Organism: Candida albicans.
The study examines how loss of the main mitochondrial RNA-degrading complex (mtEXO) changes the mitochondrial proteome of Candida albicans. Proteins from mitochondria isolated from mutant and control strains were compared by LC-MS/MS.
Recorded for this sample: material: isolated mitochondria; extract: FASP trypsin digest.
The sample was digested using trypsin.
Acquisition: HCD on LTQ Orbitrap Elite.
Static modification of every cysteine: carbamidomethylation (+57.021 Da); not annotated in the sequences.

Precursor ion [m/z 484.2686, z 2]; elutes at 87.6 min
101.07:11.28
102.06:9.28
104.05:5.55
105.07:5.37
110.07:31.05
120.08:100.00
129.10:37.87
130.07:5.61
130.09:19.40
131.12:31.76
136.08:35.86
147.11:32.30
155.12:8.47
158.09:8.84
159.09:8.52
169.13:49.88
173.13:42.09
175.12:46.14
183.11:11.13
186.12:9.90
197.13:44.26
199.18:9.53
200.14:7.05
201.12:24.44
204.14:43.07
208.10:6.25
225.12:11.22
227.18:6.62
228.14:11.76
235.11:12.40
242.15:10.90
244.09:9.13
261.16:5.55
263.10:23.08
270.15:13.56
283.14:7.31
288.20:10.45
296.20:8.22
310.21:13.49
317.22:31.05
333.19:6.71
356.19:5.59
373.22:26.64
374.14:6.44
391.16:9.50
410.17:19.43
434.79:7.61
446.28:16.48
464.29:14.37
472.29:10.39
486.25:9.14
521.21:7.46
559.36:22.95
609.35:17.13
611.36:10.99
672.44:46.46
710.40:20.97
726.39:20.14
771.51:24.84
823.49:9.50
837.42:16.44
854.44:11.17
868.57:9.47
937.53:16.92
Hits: {"IQDFFLGK": "99%"}
PTMs: none
Molecular formula: C47H70N10O12
Bonds covered: 7 of 7
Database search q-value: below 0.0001
Species: Candida albicans
Stretches of unproven order: none
Marked peaks:
y1 147.11
y2 204.14
y3 317.22
y4 464.29
y5 611.36
y6 726.39
y7 854.44
b2 242.15
y1-H2O 129.10
y1-NH3 130.09
y2-H2O 186.12
y7-NH3 837.42
b2-NH3 225.12
int. QDF 391.16
int. DFF 410.17
imm Q 101.07
imm F 120.08
Probable co-eluting peptide: VPVLLLSAR, 2+, precursor 484.32. Ions: y1 175.12, b2 197.13, b3 296.20, y3 333.19, y4 446.28, y5 559.36, y6 672.44, y7 771.51, y8 868.57